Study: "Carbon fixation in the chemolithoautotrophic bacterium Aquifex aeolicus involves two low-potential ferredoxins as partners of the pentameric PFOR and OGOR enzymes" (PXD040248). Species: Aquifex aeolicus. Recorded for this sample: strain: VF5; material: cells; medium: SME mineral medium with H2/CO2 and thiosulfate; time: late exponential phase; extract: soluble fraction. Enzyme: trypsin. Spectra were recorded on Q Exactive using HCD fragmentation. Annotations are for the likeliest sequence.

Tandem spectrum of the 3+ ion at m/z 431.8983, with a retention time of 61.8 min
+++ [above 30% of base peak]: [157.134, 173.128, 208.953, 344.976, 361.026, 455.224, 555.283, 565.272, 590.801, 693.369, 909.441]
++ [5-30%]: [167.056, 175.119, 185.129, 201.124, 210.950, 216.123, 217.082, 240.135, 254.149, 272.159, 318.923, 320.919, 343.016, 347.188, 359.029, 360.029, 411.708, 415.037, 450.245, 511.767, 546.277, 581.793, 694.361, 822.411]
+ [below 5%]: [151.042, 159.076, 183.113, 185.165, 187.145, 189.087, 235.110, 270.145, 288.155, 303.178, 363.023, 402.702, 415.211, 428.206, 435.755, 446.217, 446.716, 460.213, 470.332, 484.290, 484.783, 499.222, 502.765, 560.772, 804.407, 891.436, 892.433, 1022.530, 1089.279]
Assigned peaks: y1 175.12, y2 303.18, y3 450.25, y4 565.27, y5 693.37, y5++ 347.19, y6 822.41, y6++ 411.71, y7 909.44, y7++ 455.22, y8 1022.53, y8++ 511.77, y9++ 555.28, y10++ 590.80, b2 185.13, b3 272.16, y6-H2O++ 402.70, y7-H2O 891.44, y7-H2O++ 446.22, y7-NH3++ 446.72, y8-H2O++ 502.77, y9-H2O++ 546.28, y10-H2O++ 581.79, b3-H2O 254.15, a2 157.13, int AS 159.08, int SL-CO 173.13, int SL-H2O 183.11, int SE-CO 189.09, int SL 201.12, int SE 217.08, int SLS-H2O 270.15, int SLS 288.16
Assignment: LASLSEKDFQR
Match confidence: 0.99
Modified residues: none
Mass error: +0.5 ppm
Cleavages seen: 10 of 10
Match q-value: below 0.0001
Taxon: Aquifex aeolicus
Measured neutral mass: 1292.673 Da
Residues the ladder does not order: none